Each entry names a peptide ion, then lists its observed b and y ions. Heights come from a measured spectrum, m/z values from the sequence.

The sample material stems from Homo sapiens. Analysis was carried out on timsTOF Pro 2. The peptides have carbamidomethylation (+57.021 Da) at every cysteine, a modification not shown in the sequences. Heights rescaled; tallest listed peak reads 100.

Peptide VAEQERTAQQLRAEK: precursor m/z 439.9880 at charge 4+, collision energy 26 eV
(428.214, 42.8) b4
(503.294, 33.7) y4
(522.793, 13.9) y9 2+
(571.283, 100.0) b10 2+
(600.844, 21.1) y10 2+
(616.378, 15.0) y5
(665.365, 36.7) y11 2+
(729.395, 21.8) y12 2+
(744.436, 28.6) y6
(793.916, 20.4) y13 2+
(1141.560, 25.2) b10

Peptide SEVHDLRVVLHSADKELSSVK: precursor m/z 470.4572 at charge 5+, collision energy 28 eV
(246.181, 40.4) y2
(333.213, 21.2) y3
(419.214, 19.2) b7 2+
(420.245, 100.0) y4
(453.209, 5.8) b4
(533.329, 60.3) y5
(568.236, 51.3) b5
(574.825, 73.1) b10 2+
(662.372, 51.9) y6
(790.467, 42.9) y7
(936.490, 52.6) b8
(1148.642, 36.5) b10

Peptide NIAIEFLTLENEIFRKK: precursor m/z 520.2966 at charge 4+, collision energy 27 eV
(275.208, 42.9) y2
(299.171, 100.0) b3
(410.756, 82.4) y6 2+
(412.255, 52.3) b4
(431.309, 30.0) y3
(467.777, 78.2) y7 2+
(532.298, 62.9) y8 2+
(541.298, 57.7) b5
(578.377, 58.8) y4
(588.840, 52.3) y9 2+
(639.364, 60.6) y10 2+
(688.366, 67.0) b6
(691.461, 15.3) y5
(695.906, 78.8) y11 2+
(769.440, 84.7) y12 2+
(820.504, 45.9) y6
(833.962, 41.2) y13 2+
(934.547, 32.9) y7
(1063.589, 40.0) y8

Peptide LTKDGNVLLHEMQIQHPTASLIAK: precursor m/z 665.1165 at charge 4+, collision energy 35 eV
(469.277, 58.0) y9 2+
(531.350, 66.4) y5
(602.387, 42.8) y6
(728.394, 72.3) b7
(740.385, 64.7) b13 2+
(800.488, 100.0) y8
(852.448, 79.0) y15 2+
(908.991, 74.8) y16 2+
(929.486, 77.3) b16 2+
(954.562, 43.7) b9
(1220.655, 93.3) b22 2+

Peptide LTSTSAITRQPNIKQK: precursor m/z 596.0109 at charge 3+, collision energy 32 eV
(275.171, 91.5) y2
(403.266, 60.2) y3
(613.372, 91.5) y10 2+
(648.891, 56.2) y11 2+
(692.383, 69.9) b13 2+
(692.407, 100.0) y12 2+
(727.446, 55.7) y6
(742.931, 56.8) y13 2+
(786.447, 82.4) y14 2+
(820.460, 43.2) b15 2+
(836.971, 50.0) y15 2+
(1112.653, 28.4) y9

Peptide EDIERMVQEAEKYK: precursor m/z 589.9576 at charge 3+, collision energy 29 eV
(245.077, 15.1) b2
(284.160, 18.9) y4 2+
(310.176, 8.4) y2
(319.679, 20.5) y5 2+
(322.156, 17.4) b5 2+
(358.161, 28.3) b3
(384.200, 21.8) y6 2+
(387.676, 23.8) b6 2+
(437.210, 16.7) b7 2+
(438.271, 21.7) y3
(448.230, 13.1) y7 2+
(487.203, 13.0) b4
(497.764, 16.5) y8 2+
(501.240, 10.9) b8 2+
(563.284, 20.9) y9 2+
(565.761, 8.6) b9 2+
(567.314, 48.8) y4
(638.351, 58.1) y5
(641.335, 37.9) y10 2+
(643.305, 16.8) b5
(665.801, 11.0) b11 2+
(705.856, 100.0) y11 2+
(762.398, 74.7) y12 2+
(767.393, 61.3) y6
(774.345, 19.8) b6
(811.380, 25.1) b13 2+
(819.911, 30.9) y13 2+
(873.413, 20.8) b7
(895.452, 45.1) y7
(994.520, 17.9) y8
(1001.472, 9.8) b8
(1125.561, 7.6) y9
(1130.515, 7.9) b9
(1201.552, 6.3) b10
(1330.594, 7.6) b11

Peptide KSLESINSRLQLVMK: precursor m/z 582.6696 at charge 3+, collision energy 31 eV
(278.153, 50.7) y2
(329.218, 34.2) b3
(366.228, 21.4) y6 2+
(377.222, 15.7) y3
(458.261, 8.1) b4
(490.306, 24.1) y4
(544.816, 21.1) y9 2+
(564.822, 20.9) b10 2+
(601.358, 39.0) y10 2+
(618.364, 25.5) y5
(628.852, 46.9) b11 2+
(644.874, 38.7) y11 2+
(658.377, 31.4) b6
(685.394, 77.8) b12 2+
(709.395, 32.3) y12 2+
(734.928, 59.3) b13 2+
(765.937, 34.7) y13 2+
(800.448, 32.8) b14 2+
(809.453, 100.0) y14 2+
(859.452, 19.5) b8
(887.549, 18.4) y7
(1088.625, 8.4) y9
(1128.637, 33.1) b10
(1201.708, 11.4) y10
(1256.696, 9.5) b11
(1288.741, 24.4) y11
(1468.848, 26.8) b13

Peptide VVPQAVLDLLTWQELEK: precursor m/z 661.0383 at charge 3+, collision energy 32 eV
(467.237, 100.0) y7 2+
(495.293, 35.6) b5
(518.282, 64.5) y4
(594.361, 16.5) b6
(646.341, 38.1) y5
(707.445, 32.0) b7
(822.472, 29.9) b8
(832.420, 47.4) y6
(891.985, 88.1) y15 2+
(933.468, 86.6) y7
(935.556, 25.8) b9
(1046.552, 23.7) y8
(1048.640, 56.7) b10
(1274.663, 49.5) y10
(1387.747, 29.9) y11

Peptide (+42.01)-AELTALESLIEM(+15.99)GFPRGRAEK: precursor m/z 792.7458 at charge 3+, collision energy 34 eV
(243.098, 61.6) b2
(356.182, 57.9) b3
(457.229, 37.9) b4
(528.266, 10.0) b5
(641.350, 40.5) b6
(703.864, 53.2) y12 2+
(760.406, 71.6) y13 2+
(770.393, 34.7) b7
(803.922, 70.0) y14 2+
(868.443, 100.0) y15 2+
(924.985, 52.1) y16 2+
(960.504, 55.8) y17 2+
(960.537, 45.8) y8
(970.509, 41.1) b9
(1011.028, 40.5) y18 2+

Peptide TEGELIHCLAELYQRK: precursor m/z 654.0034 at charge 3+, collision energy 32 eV
(231.098, 51.5) b2
(527.255, 100.0) b9 2+
(530.246, 52.6) b5
(594.336, 37.6) y4
(643.330, 45.7) b6
(659.340, 84.4) y10 2+
(707.420, 67.0) y5
(715.882, 64.2) y11 2+
(772.424, 76.3) y12 2+
(836.462, 47.4) y6
(836.946, 35.8) y13 2+
(865.456, 32.4) y14 2+
(907.500, 88.4) y7
(1180.614, 35.8) y9
(1317.673, 40.5) y10

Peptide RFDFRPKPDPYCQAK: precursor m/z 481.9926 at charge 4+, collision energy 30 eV
(304.177, 72.4) b2
(361.690, 72.4) b5 2+
(383.681, 99.4) y6 2+
(410.217, 41.8) b6 2+
(419.204, 100.0) b3
(474.264, 67.6) b7 2+
(506.239, 51.2) y4
(522.791, 57.7) b8 2+
(566.272, 45.3) b4
(580.304, 68.2) b9 2+
(628.830, 72.4) b10 2+
(669.302, 5.9) y5
(722.373, 46.5) b5
(766.355, 66.5) y6
(947.521, 42.9) b7

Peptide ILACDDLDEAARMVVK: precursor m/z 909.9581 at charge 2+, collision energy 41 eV
(458.243, 61.1) b4
(573.270, 100.0) b5
(632.391, 82.7) y5
(688.297, 90.9) b6
(703.428, 81.8) y6
(774.465, 82.7) y7
(801.381, 89.3) b7
(903.508, 20.7) y8
(916.408, 40.5) b8
(1018.535, 66.1) y9
(1045.451, 22.3) b9
(1131.619, 35.5) y10
(1246.646, 37.2) y11
(1343.626, 17.4) b12
(1521.704, 19.8) y13
(1573.735, 20.7) b14